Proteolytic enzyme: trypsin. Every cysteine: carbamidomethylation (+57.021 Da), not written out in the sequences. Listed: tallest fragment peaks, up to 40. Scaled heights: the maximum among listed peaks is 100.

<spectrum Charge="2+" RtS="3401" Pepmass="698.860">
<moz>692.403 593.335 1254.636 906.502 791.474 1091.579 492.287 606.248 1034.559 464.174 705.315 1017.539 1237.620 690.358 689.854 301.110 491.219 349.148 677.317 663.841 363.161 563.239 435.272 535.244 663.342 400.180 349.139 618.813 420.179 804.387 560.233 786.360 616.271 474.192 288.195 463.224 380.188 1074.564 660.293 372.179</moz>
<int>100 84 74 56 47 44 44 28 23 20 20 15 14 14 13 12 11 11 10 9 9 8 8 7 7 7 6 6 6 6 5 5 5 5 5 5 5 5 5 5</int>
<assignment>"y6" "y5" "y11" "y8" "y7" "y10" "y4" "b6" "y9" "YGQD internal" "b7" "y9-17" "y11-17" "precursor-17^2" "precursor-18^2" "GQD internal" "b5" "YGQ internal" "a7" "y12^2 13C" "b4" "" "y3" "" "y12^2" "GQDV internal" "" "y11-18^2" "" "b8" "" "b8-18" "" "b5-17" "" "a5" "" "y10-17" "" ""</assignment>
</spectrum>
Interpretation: AAYGQDVVTGFLR
Estimated probability: 0.99
Elemental formula: C63H97N17O19